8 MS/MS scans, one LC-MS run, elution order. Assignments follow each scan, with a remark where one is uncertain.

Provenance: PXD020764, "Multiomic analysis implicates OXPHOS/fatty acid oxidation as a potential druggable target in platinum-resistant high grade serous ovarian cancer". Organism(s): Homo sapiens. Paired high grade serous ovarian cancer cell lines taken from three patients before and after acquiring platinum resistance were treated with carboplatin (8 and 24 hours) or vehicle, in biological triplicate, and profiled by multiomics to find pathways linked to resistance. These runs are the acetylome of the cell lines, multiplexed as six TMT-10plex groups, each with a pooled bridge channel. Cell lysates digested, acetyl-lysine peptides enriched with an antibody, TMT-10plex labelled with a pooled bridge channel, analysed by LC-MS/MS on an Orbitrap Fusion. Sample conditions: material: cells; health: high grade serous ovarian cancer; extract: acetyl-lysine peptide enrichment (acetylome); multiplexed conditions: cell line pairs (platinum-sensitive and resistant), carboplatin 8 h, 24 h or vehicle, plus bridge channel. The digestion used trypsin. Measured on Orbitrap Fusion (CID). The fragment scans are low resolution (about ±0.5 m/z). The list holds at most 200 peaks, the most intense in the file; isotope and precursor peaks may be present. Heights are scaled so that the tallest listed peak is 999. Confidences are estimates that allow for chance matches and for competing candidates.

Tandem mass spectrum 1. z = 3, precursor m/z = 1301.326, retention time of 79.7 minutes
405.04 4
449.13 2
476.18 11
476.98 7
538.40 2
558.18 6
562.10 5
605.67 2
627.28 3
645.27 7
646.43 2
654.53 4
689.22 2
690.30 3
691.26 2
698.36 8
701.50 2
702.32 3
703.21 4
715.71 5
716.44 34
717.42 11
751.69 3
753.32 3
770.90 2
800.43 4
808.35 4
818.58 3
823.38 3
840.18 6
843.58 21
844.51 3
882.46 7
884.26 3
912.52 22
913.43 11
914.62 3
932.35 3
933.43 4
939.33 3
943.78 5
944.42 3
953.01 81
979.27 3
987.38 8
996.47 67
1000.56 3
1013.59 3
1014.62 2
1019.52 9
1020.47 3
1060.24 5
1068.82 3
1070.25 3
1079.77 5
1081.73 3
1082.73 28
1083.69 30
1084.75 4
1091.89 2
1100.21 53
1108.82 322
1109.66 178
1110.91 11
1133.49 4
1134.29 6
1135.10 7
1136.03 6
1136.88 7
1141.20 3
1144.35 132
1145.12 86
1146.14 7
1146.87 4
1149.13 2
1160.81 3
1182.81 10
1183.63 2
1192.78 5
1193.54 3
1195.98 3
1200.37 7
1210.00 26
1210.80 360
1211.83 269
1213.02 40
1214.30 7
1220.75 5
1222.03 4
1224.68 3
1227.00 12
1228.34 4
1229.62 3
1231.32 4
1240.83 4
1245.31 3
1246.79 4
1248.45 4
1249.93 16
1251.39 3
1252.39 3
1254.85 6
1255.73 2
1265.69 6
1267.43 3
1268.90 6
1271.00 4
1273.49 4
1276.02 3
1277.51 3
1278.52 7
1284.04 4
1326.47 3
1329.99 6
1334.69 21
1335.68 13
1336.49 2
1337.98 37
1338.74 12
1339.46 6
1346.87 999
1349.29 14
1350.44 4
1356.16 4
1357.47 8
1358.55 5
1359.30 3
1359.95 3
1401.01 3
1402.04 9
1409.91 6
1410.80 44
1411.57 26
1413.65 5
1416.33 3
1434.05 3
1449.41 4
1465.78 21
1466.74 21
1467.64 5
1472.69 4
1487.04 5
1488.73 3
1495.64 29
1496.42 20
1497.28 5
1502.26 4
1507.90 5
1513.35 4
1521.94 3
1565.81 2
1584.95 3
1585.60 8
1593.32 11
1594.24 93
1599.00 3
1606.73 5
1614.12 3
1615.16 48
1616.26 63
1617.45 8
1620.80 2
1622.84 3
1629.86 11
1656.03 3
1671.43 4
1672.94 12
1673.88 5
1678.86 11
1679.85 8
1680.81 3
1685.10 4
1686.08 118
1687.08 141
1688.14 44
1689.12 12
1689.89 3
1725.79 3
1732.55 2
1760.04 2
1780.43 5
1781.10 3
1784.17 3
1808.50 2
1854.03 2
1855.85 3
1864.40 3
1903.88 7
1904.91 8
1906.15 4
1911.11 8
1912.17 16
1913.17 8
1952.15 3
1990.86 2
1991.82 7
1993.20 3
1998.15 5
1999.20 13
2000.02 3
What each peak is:
1466.74: y13
953.01: y18++
996.47: y19++ +S
1108.82: y21++ +PQ
1144.35: y22++ +A
1346.87: y26++
1410.80: y27++ +Q
1495.64: y28++ +K[Acetyl]
1594.24: y30++ +PV
716.44: b5
912.52: b7 +PV
1082.73: b8 +K[Acetyl]
1210.80: b9 +Q
1615.16: b13
1686.08: b14 +A
843.58: b14++
1100.21: y21-H2O++
1210.00: b22-H2O++
717.42: b5 isotope
913.43: b7 isotope
1211.83: b9 isotope
1467.64: y13 isotope
1687.08: b14 isotope
Proposed peptide: [TMT6plex]-ISQSAPVK[Acetyl]QPPPLAPQSPQGGVMGGSN[Deamidated]SNQQQQMR
Probability: 0.20
Alternatives: [TMT6plex]-ISQSAPVK[Acetyl]QPPPLAPQSPQGGVMGGSNSN[Deamidated]QQQQMR [0.20]; [TMT6plex]-ISQSAPVK[Acetyl]QPPPLAPQSPQ[Deamidated]GGVMGGSNSNQQQQMR [0.15]; [TMT6plex]-ISQSAPVK[Acetyl]QPPPLAPQ[Deamidated]SPQGGVMGGSNSNQQQQMR [0.05]

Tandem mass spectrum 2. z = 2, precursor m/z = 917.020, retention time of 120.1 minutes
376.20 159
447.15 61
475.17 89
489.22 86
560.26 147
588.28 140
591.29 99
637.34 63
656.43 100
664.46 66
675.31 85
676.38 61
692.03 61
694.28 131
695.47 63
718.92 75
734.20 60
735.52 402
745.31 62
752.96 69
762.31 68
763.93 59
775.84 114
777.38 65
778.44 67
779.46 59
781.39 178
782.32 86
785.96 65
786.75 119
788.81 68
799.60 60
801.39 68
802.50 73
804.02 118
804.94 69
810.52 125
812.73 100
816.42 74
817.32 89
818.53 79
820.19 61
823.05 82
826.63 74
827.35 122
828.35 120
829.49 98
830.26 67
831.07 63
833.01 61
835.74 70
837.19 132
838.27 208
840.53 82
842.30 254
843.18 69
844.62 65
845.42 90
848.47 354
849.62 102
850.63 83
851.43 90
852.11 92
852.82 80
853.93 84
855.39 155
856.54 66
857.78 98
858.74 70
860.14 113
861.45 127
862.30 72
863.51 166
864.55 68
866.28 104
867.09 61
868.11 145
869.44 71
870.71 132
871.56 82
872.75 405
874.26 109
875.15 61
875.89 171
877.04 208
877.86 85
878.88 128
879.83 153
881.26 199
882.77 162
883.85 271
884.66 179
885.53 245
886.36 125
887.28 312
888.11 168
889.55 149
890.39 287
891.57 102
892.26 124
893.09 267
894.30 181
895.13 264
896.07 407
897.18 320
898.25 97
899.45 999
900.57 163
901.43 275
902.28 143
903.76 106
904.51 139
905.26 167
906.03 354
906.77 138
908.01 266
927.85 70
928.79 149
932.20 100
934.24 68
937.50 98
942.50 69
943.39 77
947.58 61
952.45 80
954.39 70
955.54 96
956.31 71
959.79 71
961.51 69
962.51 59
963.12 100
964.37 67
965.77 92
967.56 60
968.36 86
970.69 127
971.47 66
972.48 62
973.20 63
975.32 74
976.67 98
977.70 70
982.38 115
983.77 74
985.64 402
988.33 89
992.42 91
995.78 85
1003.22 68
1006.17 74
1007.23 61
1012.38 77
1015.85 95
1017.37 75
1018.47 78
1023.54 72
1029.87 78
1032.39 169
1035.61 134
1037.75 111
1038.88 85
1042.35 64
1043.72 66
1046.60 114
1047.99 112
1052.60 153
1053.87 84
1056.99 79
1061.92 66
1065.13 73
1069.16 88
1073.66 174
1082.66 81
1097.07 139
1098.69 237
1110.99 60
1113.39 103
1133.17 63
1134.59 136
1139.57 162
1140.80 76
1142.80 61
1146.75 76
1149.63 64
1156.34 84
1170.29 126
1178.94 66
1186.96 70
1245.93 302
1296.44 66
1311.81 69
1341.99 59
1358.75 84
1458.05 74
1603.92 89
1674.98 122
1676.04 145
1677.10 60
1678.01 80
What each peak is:
376.20: y1 +K[TMT6plex]
637.34: y3 +NF
781.39: y5 +SG
928.79: y6 +F
985.64: y7 +G
1098.69: y8 +L
1245.93: y9 +F
1358.75: y10 +I
475.17: b3 +[TMT6plex]-GST
588.28: b4 +I
735.52: b5 +F
848.47: b6 +L
1052.60: b8 +GF
1139.57: b9 +S
1458.05: b12 +GNF
967.56: y7-H2O
908.01: precursor-H2O++
782.32: y5 isotope
849.62: b6 isotope
Proposed peptide: [TMT6plex]-GSTIFLGFSGNFK[TMT6plex]
Probability: 0.99
Calculated mass: 1832.0238 Da
Residues whose order the peaks leave open: G1-T3, N11-F12

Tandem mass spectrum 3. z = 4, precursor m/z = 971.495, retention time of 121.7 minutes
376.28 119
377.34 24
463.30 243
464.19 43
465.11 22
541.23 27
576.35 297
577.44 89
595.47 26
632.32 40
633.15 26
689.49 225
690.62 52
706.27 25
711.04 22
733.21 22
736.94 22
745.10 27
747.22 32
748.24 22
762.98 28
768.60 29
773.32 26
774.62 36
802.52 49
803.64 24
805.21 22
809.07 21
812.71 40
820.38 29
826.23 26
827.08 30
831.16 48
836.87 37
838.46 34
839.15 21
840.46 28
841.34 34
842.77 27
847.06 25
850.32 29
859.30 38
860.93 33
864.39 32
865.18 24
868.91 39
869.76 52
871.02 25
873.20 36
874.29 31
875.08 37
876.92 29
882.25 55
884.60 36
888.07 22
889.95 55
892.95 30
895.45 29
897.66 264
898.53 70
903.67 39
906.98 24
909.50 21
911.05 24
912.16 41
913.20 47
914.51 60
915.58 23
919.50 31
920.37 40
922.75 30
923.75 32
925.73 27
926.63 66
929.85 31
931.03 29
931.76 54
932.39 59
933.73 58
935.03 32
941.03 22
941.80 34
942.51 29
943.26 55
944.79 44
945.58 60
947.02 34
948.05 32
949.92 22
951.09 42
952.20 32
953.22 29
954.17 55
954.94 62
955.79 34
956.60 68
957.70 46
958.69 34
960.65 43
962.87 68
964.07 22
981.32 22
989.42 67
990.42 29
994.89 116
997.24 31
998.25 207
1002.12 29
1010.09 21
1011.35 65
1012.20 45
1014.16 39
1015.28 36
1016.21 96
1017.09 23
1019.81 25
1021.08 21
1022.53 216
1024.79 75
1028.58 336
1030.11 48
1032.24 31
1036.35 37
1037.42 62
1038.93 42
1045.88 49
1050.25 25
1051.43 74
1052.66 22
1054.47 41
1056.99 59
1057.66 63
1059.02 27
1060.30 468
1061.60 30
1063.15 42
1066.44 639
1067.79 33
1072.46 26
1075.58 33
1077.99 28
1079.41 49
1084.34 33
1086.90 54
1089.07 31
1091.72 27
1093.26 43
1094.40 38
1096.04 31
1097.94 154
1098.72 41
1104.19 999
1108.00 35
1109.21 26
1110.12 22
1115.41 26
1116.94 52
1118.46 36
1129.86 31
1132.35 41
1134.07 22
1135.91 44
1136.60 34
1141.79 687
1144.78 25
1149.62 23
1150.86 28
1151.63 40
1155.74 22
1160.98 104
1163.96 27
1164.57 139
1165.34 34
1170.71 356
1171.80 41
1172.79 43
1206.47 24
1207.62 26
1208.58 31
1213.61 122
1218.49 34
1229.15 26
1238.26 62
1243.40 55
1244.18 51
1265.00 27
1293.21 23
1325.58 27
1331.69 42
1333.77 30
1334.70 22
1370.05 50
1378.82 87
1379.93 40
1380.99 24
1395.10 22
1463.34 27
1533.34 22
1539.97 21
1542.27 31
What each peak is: no assignments
Proposed peptide: no reliable match

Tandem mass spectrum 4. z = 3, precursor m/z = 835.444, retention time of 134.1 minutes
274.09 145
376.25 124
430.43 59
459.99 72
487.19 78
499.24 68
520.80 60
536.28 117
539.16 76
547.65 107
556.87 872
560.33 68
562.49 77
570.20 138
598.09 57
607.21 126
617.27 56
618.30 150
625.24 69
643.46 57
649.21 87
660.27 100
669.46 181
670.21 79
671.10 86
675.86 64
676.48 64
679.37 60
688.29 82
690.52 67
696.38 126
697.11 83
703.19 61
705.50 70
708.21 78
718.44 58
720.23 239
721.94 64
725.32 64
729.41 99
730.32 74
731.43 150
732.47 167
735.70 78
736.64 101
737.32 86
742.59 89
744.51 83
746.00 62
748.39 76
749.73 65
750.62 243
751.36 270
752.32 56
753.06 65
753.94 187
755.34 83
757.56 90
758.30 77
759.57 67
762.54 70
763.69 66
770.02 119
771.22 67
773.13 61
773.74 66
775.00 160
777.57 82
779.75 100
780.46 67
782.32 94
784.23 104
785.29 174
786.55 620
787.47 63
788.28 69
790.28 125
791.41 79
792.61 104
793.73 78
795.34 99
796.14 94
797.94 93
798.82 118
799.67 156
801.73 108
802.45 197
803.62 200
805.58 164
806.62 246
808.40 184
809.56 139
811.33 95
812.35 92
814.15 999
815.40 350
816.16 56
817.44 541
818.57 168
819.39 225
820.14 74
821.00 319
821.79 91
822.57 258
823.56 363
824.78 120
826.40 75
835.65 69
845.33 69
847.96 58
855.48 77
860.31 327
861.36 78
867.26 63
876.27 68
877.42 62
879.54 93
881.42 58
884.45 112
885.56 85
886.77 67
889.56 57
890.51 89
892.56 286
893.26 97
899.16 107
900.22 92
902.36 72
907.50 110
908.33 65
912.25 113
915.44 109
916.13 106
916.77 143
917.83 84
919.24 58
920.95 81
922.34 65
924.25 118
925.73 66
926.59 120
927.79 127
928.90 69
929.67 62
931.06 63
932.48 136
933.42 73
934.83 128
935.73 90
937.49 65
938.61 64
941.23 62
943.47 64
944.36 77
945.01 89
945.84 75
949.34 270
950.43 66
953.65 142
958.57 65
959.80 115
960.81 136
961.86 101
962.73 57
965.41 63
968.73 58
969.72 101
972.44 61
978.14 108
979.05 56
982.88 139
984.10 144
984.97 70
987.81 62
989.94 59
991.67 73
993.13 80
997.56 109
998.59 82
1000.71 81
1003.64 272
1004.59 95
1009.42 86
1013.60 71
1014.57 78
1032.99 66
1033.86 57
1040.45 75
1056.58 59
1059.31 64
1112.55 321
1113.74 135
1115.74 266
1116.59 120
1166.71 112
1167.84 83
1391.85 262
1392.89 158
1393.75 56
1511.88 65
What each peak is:
274.09: y2 +VR
536.28: y4 +FD
607.21: y5 +A
720.23: y6 +L
932.48: y8 +VI
1003.64: y9 +A
1166.71: y10 +Y
1391.85: y12 +PQ
696.38: y12++
753.94: y13++ +D
822.57: y14++ +H
487.19: b3 +[TMT6plex]-ASV
618.30: b4 +M
731.43: b5 +L
860.31: b6 +E
997.56: b7 +H
1112.55: b8 +D
556.87: b8++
669.46: b10++ +PQ
786.55: b12++ +YA
892.56: b14++ +VI
949.34: b15++ +L
1115.74: b18++ +AFD
815.40: y7-H2O
861.36: b6 isotope
933.42: y8 isotope
998.59: b7 isotope
1004.59: y9 isotope
1113.74: b8 isotope
1167.84: y10 isotope
1392.89: y12 isotope
Proposed peptide: [TMT6plex]-ASVMLEHDPQYAVILAFDVR selected as M+1
Probability: 0.90
Calculated mass: 2502.3144 Da
Residues whose order the peaks leave open: A1-V3, P9-Q10, V13-I14, F17-D18, V19-R20

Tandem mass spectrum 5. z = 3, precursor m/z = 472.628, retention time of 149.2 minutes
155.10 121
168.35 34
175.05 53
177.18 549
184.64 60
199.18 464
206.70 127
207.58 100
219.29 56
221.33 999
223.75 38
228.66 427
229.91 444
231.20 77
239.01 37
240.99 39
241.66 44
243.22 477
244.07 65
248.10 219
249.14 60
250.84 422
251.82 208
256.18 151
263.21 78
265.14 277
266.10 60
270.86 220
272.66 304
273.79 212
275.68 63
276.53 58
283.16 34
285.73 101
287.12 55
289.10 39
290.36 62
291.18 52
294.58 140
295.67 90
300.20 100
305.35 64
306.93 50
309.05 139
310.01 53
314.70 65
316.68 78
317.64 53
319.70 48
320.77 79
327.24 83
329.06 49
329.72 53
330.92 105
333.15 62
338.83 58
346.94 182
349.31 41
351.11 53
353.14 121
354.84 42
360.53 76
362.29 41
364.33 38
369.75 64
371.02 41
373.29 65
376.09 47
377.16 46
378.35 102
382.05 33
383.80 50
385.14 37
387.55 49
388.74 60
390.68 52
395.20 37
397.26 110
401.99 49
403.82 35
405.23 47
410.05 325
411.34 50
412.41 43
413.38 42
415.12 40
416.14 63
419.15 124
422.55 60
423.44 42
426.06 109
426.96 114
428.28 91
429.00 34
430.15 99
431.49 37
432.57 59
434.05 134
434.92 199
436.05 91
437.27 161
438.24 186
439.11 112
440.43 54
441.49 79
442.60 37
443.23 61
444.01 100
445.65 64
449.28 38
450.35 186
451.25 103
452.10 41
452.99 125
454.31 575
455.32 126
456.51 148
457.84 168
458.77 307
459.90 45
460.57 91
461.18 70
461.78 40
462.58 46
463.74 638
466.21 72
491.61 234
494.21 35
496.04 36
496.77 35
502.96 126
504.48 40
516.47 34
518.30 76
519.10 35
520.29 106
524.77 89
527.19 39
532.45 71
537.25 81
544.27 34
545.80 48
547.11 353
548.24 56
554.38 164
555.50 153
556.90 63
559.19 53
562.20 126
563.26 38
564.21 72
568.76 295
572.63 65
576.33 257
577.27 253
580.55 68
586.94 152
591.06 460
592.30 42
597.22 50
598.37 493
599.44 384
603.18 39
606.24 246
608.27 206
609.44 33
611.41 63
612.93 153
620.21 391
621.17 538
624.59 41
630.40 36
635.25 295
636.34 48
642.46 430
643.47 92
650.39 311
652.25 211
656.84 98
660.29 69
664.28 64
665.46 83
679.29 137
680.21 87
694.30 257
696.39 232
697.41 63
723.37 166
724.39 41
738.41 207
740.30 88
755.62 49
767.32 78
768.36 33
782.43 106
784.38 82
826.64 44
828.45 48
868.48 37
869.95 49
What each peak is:
547.11: y4
330.92: y5++ +L
642.46: b4
434.92: b6++ +LL
491.61: b7++ +L
621.17: b9++ +MQ
454.31: b2-H2O
455.32: b2-H2O isotope
548.24: y4 isotope
643.47: b4 isotope
Proposed peptide: [TMT6plex]-LEAVLLLMQR selected as M+1
Probability: 0.40

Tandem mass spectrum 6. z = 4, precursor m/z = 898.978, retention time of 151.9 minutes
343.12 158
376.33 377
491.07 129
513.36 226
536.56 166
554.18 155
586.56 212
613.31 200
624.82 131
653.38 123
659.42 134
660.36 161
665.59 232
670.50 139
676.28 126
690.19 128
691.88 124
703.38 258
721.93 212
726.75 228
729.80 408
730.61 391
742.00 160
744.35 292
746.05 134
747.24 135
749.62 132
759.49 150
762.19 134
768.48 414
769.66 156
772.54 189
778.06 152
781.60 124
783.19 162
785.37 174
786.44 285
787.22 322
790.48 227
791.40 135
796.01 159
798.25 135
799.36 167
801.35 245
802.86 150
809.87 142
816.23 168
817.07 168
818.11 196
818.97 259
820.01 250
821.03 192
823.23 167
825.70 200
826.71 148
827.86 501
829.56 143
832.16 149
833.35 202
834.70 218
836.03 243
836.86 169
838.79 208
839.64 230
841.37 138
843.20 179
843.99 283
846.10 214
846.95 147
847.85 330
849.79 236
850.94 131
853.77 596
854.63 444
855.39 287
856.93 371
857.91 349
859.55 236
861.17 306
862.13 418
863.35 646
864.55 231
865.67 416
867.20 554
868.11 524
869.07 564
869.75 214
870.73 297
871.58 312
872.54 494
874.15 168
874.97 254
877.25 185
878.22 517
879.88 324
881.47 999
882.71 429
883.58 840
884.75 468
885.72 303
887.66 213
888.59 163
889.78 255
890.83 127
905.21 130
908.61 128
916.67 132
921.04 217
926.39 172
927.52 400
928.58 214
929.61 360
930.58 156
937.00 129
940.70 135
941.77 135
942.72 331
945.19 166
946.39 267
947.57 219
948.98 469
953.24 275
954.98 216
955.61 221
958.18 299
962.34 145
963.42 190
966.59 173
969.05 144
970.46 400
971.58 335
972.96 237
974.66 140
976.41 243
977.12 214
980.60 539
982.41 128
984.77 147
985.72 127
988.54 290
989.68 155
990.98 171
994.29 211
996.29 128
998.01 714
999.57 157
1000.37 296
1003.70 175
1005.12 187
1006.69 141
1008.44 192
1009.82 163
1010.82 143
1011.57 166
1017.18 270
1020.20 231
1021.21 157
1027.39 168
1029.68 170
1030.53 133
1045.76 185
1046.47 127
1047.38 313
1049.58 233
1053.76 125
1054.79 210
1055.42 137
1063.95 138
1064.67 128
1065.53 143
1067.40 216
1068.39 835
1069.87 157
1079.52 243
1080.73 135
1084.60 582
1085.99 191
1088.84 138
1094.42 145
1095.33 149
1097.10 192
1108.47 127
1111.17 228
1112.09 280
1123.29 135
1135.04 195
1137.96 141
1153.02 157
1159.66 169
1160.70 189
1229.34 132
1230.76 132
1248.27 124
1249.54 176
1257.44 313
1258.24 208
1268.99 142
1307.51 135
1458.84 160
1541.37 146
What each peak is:
376.33: y1 +K[TMT6plex]
513.36: y2 +H
676.28: y3 +Y
790.48: y4 +N
1257.44: y20++
871.58: y21+++ +V
343.12: b1 +[TMT6plex]-I
653.38: b4 +PNV
768.48: b5 +D
980.60: b7 +VL
1079.52: b8 +V
1458.84: y10 or b25++
769.66: b5 isotope
791.40: y4 isotope
Proposed peptide: [TMT6plex]-IPNVDVLVGYADIHGDLLPINNDDNYHK[TMT6plex] selected as M+1
Probability: 0.75

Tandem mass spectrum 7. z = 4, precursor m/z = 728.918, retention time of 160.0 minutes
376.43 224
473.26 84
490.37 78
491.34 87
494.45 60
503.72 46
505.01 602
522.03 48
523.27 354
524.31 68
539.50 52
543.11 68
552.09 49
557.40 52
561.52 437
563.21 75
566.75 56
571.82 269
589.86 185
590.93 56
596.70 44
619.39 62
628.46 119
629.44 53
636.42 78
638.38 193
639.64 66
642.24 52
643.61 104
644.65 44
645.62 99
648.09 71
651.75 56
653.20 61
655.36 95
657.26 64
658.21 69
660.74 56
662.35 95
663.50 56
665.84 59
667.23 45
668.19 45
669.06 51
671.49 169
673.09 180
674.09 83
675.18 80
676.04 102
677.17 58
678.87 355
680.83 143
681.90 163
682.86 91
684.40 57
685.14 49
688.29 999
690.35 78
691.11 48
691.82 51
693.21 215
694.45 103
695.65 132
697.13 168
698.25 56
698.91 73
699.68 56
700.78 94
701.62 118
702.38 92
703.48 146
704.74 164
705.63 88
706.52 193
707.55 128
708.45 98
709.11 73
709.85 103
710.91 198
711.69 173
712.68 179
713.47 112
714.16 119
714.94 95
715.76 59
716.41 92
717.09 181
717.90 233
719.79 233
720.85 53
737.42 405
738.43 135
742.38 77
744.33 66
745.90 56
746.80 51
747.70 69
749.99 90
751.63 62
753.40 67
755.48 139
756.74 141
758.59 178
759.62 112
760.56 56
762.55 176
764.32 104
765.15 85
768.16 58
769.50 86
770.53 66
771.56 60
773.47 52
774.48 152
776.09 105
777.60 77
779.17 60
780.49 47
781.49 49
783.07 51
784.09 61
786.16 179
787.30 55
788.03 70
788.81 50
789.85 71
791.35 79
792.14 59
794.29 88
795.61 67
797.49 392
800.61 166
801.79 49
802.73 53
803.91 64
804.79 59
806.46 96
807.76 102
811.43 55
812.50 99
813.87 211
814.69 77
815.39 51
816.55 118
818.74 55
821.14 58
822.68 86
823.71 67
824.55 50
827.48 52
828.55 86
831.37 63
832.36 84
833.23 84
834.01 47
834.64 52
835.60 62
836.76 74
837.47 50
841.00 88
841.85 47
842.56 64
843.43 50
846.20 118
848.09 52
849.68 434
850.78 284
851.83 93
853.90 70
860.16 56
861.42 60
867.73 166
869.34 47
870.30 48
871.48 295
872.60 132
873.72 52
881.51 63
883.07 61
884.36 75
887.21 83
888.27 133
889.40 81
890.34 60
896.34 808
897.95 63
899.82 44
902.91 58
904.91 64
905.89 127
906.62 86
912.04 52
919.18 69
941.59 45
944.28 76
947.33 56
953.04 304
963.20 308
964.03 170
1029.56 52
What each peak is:
523.27: y2 +FK[TMT6plex]
638.38: y3 +D
737.42: y4 +V
786.16: y12++
867.73: y13++ +Y
896.34: y14++ +G
953.04: y15++ +L
628.46: b4
871.48: b7 +TAA
505.01: b8++ +H
561.52: b9++ +L
671.49: b11++ +GY
849.68: b15++
963.20: b17++ +IN
688.29: b18+++ +H
797.49: b21+++ +IVD
524.31: y2 isotope
629.44: b4 isotope
738.43: y4 isotope
872.60: b7 isotope
Proposed peptide: [TMT6plex]-GLVETAAHLGYSVVAINHIVDFK[TMT6plex] selected as M+1
Probability: 0.99
Calculated mass: 2910.6373 Da
Residues whose order the peaks leave open: G1-E4, T5-A7, S12-A15, I16-N17, F22-K23

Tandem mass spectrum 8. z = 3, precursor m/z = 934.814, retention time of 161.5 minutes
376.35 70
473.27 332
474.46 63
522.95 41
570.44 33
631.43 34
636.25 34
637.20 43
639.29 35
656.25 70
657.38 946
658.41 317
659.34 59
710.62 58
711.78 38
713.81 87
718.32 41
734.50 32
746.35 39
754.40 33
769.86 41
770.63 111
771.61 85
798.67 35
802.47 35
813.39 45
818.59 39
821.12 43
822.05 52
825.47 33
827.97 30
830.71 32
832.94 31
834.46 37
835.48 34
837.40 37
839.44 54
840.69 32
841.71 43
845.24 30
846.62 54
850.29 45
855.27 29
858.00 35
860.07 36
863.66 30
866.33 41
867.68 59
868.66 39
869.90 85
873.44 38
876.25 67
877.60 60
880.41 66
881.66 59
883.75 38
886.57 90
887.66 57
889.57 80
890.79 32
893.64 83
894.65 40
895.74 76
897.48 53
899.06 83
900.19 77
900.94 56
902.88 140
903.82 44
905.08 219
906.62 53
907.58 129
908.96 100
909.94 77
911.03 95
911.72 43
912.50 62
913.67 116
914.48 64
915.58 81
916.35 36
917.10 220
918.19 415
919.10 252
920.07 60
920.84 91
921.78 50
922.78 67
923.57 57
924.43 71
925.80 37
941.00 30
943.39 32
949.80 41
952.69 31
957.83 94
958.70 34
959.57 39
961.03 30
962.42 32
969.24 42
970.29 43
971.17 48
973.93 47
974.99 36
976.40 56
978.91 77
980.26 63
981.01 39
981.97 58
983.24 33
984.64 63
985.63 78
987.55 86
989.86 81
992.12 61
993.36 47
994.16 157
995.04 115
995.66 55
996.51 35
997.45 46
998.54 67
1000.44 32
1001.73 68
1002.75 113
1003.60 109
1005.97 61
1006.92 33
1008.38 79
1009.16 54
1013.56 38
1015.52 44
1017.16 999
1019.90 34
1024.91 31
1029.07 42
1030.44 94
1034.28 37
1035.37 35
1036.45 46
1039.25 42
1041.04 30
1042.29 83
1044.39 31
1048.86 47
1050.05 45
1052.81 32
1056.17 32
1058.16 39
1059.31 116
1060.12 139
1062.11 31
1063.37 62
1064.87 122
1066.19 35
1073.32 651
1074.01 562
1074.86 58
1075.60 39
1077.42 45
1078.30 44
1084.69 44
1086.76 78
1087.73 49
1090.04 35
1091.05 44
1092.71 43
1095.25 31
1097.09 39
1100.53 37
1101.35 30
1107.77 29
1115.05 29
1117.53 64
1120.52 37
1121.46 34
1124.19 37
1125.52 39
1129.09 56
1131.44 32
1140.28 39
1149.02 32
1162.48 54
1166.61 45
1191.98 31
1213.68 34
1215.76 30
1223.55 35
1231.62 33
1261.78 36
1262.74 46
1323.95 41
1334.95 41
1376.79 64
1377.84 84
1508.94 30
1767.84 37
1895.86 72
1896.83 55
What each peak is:
376.35: y1 +K[TMT6plex]
473.27: y2 +P
657.38: y4 +PS
770.63: y5 +I
907.58: y6 +H
713.81: y10++
1015.52: b7
1162.48: b8 +F
1261.78: b9 +V
1376.79: b10 +D
1073.32: b16++
889.57: y6-H2O
913.67: y14-H2O++
987.55: a7
474.46: y2 isotope
658.41: y4 isotope
Proposed peptide: [TMT6plex]-FFGEFTGFVDMC[Carbamidomethyl]VQHIPSPK[TMT6plex] selected as M+1
Probability: 0.55
Alternatives: [TMT6plex]-FFGEFTGFVDMC[Carbamidomethyl]VQ[Deamidated]HIPSPK[TMT6plex] [0.45]
The 1 Da shift has two readings: isotope or deamidation.